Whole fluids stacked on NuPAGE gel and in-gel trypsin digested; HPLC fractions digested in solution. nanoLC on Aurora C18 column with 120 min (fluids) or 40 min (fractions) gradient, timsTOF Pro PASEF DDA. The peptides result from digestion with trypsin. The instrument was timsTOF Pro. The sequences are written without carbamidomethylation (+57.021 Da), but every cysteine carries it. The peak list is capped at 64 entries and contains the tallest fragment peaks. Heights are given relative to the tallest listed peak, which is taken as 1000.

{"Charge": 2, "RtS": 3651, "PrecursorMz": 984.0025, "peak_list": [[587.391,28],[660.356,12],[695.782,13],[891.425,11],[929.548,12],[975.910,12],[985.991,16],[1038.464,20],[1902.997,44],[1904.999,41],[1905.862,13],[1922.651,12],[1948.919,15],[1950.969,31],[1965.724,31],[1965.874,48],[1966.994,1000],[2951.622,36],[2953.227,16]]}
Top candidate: KVFLVNDIM[Oxidation]CASPESLK
Conf.: 0.90
Modified residues: oxidation on M9 | Calculated mass: 1965.9904 Da | Error: +0.0 ppm | Bonds covered: 4 of 16 | Source protein: LRRCT domain-containing protein (A0A673YVB2) | Location: 302-318 | Order not shown by the fragments: K1-V5, N6-I8, C10-A11, S12-K17
Identified fragments: 587.391 [b(5)], 660.356 [y(6)], 891.425 [y(8)], 929.548 [b(8)], 1038.464 [y(9)], 1966.994 [precursor]